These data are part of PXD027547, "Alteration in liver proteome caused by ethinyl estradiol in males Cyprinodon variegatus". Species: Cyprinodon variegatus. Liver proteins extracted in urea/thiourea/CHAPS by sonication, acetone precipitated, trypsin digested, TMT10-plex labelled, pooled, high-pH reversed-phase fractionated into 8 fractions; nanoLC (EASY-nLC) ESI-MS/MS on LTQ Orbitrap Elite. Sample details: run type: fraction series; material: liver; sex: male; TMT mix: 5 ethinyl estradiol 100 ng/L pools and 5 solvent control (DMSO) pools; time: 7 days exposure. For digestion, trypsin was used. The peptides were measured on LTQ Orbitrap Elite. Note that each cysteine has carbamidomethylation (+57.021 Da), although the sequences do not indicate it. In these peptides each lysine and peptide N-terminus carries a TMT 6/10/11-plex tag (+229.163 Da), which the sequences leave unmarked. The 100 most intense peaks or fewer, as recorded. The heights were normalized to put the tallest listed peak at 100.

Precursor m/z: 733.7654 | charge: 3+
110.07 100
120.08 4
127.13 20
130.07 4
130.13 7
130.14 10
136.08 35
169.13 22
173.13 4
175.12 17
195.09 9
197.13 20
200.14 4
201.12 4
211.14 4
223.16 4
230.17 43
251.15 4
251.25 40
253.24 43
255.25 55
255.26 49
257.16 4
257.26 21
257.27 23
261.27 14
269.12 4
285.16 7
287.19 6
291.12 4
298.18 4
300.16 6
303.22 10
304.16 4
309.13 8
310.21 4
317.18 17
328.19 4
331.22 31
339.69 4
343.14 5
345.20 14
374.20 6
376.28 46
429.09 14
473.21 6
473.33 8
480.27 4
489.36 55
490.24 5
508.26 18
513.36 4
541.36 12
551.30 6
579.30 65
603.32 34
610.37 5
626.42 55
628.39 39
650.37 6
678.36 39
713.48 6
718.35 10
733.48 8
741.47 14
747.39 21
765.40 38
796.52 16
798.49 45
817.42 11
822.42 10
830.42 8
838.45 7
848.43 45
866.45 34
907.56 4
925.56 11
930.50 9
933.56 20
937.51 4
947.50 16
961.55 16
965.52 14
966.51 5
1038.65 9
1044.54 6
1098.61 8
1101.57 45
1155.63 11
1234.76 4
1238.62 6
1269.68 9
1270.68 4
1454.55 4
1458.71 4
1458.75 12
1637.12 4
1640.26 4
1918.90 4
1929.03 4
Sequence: DYAVSTVPVLEGLHLK [0.99]
Elemental formula: C96[13C]8H169N21[15N]2O28
Precursor error: +1.2 ppm
Explained intensity: 50%
Bond coverage: 13 of 15
From protein: Dimethylarginine dimethylaminohydrolase 1 (A0A3Q2DQJ3)
Species: Cyprinodon variegatus
Residues the ladder does not order: P8-V9, G12-L13
Fragment ions: 110.07 Imm-H, 127.13 tag reporter, 130.13 tag reporter, 130.14 tag reporter, 136.08 Imm-Y, 169.13 VP-CO internal, 173.13 TV-CO internal, 197.13 VP internal, 201.12 TV internal, 223.16 LH-CO internal, 230.17 intact tag, 251.15 LH internal, 298.18 TVP internal, 300.16 LEG internal, 310.21 PVL internal, 345.20 b1, 376.28 y1, 480.27 a2, 489.36 y2, 508.26 b2, 551.30 a3, 579.30 b3, 626.42 y3, 650.37 a4, 678.36 b4, 747.39 b5-H2O, 765.40 b5, 796.52 y5, 838.45 a6, 848.43 b6-H2O, 866.45 b6, 907.56 y6-H2O, 925.56 y6, 947.50 b7-H2O, 965.52 b7, 1038.65 y7, 1234.76 y9
Probable second peptide in the scan: TPLSLGYHGNIVDLWER [z=3] - 175.12 y1, 304.16 y2, 490.24 y3, 541.36 b3, 603.32 y4, 628.39 b4, 718.35 y5, 741.47 b5, 798.49 b6, 817.42 y6, 930.50 y7, 961.55 b7, 1044.54 y8, 1098.61 b8, 1101.57 y9, 1155.63 b9, 1238.62 y10, 1269.68 b10, 1458.71 y12